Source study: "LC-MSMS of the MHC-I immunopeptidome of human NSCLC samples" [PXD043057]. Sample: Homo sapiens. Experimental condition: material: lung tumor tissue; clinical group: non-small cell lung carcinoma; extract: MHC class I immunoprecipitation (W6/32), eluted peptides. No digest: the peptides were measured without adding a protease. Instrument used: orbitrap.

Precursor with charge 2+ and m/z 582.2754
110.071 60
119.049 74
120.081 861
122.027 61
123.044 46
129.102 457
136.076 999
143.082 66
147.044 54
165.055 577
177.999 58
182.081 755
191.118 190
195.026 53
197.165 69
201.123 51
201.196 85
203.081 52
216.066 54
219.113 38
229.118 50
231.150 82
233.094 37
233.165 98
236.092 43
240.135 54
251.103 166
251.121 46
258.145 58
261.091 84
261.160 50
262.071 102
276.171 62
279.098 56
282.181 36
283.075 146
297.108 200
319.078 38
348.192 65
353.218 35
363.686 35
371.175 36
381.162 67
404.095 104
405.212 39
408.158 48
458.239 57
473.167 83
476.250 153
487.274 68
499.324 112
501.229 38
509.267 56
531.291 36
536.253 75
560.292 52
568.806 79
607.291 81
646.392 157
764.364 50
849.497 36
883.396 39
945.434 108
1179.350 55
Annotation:
120.081  imm F
136.076  imm Y
182.081  y1
191.118  a2
201.123  int. LD-28
219.113  b2
229.118  int. LD
233.094  int. EM-28
233.165  int. FL-28
240.135  int. KE-18
258.145  int. KE
261.091  int. EM
261.160  int. FL
276.171  int. FK
279.098  y2-18
297.108  y2
405.212  int. FKE
408.158  int. EMF
458.239  b4-18
476.250  b4
536.253  int. FKEM
607.291  b5
945.434  y7
ID: AFKEMFLDY (confidence 99%)
Mass error: -0.5 ppm; Protein's organism: Homo sapiens; Stretches of unproven order: A1-F2, K3-E4, F6-L7